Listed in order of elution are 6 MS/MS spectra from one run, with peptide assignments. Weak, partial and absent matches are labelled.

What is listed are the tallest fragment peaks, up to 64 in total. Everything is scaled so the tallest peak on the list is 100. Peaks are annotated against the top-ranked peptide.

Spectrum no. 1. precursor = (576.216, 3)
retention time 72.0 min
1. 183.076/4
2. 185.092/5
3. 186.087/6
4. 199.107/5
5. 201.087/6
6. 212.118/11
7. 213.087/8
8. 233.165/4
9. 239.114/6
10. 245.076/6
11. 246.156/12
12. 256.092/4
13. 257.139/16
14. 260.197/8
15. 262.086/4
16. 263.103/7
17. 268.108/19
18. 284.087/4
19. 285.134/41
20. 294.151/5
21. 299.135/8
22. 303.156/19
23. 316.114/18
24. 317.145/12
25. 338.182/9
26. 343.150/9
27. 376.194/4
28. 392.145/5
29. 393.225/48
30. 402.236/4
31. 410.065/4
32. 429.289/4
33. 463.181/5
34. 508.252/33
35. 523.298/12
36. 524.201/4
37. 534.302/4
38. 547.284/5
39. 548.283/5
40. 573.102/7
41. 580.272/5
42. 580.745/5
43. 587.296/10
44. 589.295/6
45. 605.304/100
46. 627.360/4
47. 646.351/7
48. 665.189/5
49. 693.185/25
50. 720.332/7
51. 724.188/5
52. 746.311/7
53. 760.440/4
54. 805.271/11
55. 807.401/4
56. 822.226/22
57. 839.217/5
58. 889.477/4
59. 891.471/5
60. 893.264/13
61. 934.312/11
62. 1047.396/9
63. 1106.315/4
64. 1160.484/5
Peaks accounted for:
183.076  internal EA-H2O
185.092  internal DP-CO
186.087  internal AN
201.087  internal EA
213.087  internal DP
246.156  y(2)
257.139  a(2)
263.103  internal DF
285.134  b(2)
294.151  y(5)-H2O²⁺
303.156  y(5)²⁺
376.194  y(3)-NH3
393.225  y(3)
508.252  y(4)
587.296  y(5)-H2O
605.304  y(5)
665.189  a(5)
693.185  b(5)
720.332  y(6)
822.226  b(6)
893.264  b(7)
Interpretation: FHPEEEANDPDFAR with an iron(III) ion in place of three protons (+52.911 Da) (unlocalised)
Conf.: 90%
Precursor neutral mass: 1725.626 Da

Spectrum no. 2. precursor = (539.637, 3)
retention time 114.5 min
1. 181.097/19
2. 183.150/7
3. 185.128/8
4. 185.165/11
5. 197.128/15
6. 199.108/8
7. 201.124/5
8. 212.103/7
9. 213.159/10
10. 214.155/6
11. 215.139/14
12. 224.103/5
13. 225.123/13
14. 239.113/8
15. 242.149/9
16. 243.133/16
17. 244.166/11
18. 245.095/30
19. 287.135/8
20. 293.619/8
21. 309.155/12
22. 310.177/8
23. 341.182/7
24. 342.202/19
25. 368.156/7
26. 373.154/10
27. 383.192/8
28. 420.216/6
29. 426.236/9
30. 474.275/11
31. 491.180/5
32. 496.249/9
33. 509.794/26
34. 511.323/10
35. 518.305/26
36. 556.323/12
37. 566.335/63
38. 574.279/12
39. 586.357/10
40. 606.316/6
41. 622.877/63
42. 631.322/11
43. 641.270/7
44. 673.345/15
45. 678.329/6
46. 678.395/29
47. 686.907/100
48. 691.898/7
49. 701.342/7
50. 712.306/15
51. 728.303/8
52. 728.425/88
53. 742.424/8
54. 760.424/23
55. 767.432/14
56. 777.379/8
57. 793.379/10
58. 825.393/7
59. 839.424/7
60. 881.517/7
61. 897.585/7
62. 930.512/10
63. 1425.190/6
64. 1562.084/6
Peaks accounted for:
181.097  b(2)-CH4SO
185.128  internal LA
214.155  internal QI-CO
242.149  internal QI
245.095  b(2)
309.155  b(3)-CH4SO
373.154  b(3)
474.275  y(8)²⁺
509.794  y(9)²⁺
518.305  y(4)
566.335  y(10)²⁺
622.877  y(11)²⁺
678.395  y(12)-NH3²⁺
686.907  y(12)²⁺
728.425  y(13)-CH4SO²⁺
760.424  y(13)²⁺
930.512  y(8)-NH3
Interpretation: PM[Oxidation]QILATATRPFVR
Conf.: 99%
Formula: C72H121N21O19S; Share of listed intensity explained: 55%; Precursor neutral mass: 1615.889 Da

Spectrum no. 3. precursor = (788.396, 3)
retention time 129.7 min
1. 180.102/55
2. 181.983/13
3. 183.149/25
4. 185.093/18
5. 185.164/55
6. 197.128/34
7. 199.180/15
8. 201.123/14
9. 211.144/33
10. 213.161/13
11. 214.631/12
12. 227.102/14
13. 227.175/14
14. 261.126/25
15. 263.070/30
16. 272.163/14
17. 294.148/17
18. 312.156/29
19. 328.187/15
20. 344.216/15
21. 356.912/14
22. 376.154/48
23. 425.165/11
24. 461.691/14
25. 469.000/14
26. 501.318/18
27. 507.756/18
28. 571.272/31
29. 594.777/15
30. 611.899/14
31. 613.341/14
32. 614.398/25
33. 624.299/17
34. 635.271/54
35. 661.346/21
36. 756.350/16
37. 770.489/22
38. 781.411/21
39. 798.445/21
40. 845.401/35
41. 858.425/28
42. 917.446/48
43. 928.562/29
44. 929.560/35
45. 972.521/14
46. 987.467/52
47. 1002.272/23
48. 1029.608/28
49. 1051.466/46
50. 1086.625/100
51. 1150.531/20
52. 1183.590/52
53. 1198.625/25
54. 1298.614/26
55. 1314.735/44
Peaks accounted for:
294.148  y(2)
507.756  b(9)²⁺
571.272  y(5)-CH4SO
635.271  y(5)
781.411  y(7)-CH4SO
845.401  y(7)
858.425  y(16)-NH3²⁺
917.446  b(8)
1198.625  b(11)
Interpretation: FRQPTTGEPLAFTAPLPEDM[Oxidation]K at M+1
Conf.: 85%
Formula: C106H164N26O33S; Share of listed intensity explained: 19%; Precursor neutral mass: 2362.166 Da (M+1 peak)

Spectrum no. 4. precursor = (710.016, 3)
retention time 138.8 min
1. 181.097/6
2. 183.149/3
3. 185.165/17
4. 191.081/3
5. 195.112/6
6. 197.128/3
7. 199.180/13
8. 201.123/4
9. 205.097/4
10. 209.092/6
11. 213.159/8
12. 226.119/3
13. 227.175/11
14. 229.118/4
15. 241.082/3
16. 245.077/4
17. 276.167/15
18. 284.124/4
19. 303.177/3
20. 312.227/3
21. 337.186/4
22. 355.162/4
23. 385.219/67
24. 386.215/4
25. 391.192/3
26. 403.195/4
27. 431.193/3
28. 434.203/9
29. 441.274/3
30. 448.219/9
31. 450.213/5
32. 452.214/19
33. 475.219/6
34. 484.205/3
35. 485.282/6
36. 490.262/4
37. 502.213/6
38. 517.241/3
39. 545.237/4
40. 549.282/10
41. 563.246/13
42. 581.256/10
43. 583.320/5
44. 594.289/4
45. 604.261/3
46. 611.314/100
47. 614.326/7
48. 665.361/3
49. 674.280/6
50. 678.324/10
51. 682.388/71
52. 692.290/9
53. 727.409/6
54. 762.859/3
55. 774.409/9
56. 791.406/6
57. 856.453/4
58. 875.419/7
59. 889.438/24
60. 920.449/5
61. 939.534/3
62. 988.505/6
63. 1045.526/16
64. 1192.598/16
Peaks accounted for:
185.165  a(2)
213.159  b(2)
303.177  y(2)
312.227  b(3)
386.215  y(3)-CH4SO
441.274  b(4)
450.213  y(3)
452.214  y(7)-NH3²⁺
485.282  y(4)-CH4SO
549.282  y(4)
581.256  y(9)-NH3²⁺
614.326  y(5)-CH4SO
678.324  y(5)
727.409  y(6)-CH4SO
791.406  y(6)
856.453  y(7)-CH4SO
920.449  y(7)
Interpretation: VIVEYPTFEEELEVM[Oxidation]QR at M+1
Conf.: 99%
Formula: C95H147N21O32S; Share of listed intensity explained: 20%; Precursor neutral mass: 2127.026 Da (M+1 peak)

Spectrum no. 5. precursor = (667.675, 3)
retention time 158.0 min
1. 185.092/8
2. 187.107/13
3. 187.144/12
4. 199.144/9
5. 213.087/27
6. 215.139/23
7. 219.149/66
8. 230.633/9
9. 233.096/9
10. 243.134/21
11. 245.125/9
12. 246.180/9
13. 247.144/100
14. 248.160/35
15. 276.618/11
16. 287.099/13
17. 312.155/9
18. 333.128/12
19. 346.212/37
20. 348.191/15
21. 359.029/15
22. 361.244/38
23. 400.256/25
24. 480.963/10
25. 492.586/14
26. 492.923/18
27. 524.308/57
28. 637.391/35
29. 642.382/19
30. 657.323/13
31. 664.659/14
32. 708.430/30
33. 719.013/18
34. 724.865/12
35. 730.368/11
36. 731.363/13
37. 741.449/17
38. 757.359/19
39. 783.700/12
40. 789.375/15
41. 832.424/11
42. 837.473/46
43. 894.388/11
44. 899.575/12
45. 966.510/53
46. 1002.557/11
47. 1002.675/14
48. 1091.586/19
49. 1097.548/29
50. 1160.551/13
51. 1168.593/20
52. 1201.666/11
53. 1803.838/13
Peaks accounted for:
187.144  internal LT-CO
199.144  internal VV
215.139  internal LT
219.149  a(2)
247.144  b(2)
248.160  y(2)
287.099  internal GGGD
346.212  b(3)
348.191  internal ALY
361.244  y(3)
524.308  y(4)
637.391  y(5)
708.430  y(6)
731.363  b(8)
832.424  b(9)
837.473  y(7)
966.510  y(8)
1097.548  y(9)
1168.593  y(10)
Interpretation: VFVVGGGDTAMEEALYLTK at M+1
Conf.: 99%
Formula: C90H142N20O29S; Share of listed intensity explained: 58%; Precursor neutral mass: 2000.003 Da (M+1 peak)

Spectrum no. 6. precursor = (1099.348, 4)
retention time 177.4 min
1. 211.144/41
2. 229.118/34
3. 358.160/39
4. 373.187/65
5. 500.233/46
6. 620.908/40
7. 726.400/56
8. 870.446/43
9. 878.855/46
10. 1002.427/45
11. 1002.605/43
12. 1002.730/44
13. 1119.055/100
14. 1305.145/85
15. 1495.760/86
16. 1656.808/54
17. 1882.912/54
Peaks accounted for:
211.144  internal PL
229.118  b(2)
358.160  b(3)
373.187  internal PFQ
726.400  b(7)
1119.055  y(19)²⁺
1305.145  y(22)²⁺
1656.808  y(14)
1882.912  y(16)
Interpretation: IDELAALLQKPLVPALVPFQPEKPEPVISNTTRDEYYAK at M+1
Conf.: 60%
Precursor neutral mass: 4393.363 Da (M+1 peak)

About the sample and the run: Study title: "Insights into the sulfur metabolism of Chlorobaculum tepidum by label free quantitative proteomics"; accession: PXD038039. This one is from Chlorobaculum tepidum TLS. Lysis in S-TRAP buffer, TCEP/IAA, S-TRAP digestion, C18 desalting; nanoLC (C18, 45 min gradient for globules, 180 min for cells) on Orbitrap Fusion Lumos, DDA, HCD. Sample conditions: material: whole cell lysate; time: 40 hours post incubation. Proteins were digested with trypsin. Precursors were fragmented using HCD.